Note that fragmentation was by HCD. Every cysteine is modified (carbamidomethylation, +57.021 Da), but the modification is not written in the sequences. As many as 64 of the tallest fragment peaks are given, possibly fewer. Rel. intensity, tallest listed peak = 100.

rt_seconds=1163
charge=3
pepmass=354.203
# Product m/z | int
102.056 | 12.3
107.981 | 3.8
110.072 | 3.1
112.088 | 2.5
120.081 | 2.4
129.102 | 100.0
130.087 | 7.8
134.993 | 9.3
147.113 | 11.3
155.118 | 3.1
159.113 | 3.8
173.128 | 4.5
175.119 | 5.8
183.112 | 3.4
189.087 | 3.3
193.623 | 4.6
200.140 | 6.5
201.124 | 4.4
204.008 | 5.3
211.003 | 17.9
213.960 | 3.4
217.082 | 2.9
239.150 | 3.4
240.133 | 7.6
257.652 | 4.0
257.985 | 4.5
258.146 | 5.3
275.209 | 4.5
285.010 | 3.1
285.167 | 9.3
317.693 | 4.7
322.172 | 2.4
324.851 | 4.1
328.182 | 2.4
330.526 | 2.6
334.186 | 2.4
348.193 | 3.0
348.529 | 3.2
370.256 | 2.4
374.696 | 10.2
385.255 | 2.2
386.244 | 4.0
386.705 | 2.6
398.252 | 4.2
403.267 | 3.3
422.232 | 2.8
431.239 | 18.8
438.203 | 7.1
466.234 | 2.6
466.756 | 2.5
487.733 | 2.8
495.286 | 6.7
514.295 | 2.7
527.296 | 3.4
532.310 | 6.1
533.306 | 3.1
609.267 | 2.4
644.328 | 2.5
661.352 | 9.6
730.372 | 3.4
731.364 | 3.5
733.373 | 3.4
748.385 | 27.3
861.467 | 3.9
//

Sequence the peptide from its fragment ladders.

The precursor's neutral mass is 1059.587 Da, given m/z 354.203 and charge 3+.

From a start of water plus a proton (19.018), the y ions read from the C-terminal end:
y1 147.113: +128.095 = K
y2 275.209: +128.096 = K
y3 403.267: +128.058 = Q
y4 532.310: +129.043 = E
y5 661.352: +129.042 = E
y6 748.385: +87.033 = S
y7 861.467: +113.082 = L/I
Last y -> MH+ (whole peptide): 199.13 = perhaps A + K (order unknown)

Combined: {199.13}LSEEQKK. These steps give only the mass of each gap. Each L may be isoleucine.

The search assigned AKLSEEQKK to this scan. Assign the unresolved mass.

AK accounts for the 199.13 gap (calc. 199.132).
Whole peptide: calculated 1059.592 Da, measured 1059.587.

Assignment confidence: fairly confident
Annotated peaks:
| m/z | ion |
|---|---|
| 102.056 | Imm-E |
| 129.102 | y1-H2O |
| 130.087 | y1-NH3 |
| 147.113 | y1 |
| 183.112 | b2-NH3 |
| 193.623 | y3-NH3^2 |
| 200.140 | b2 |
| 257.652 | y4-H2O^2 |
| 258.146 | y4-NH3^2 |
| 275.209 | y2 |
| 322.172 | y5-H2O^2 |
| 330.526 | y8^3 |
| 348.529 | precursor-NH3^3 |
| 374.696 | y6^2 |
| 385.255 | y3-H2O |
| 386.244 | y3-NH3 |
| 403.267 | y3 |
| 422.232 | y7-H2O^2 |
| 431.239 | y7^2 |
| 495.286 | y8^2 |
| 514.295 | y4-H2O |
| 532.310 | y4 |
| 644.328 | y5-NH3 |
| 661.352 | y5 |
| 730.372 | y6-H2O |
| 731.364 | y6-NH3 |
| 748.385 | y6 |
| 861.467 | y7 |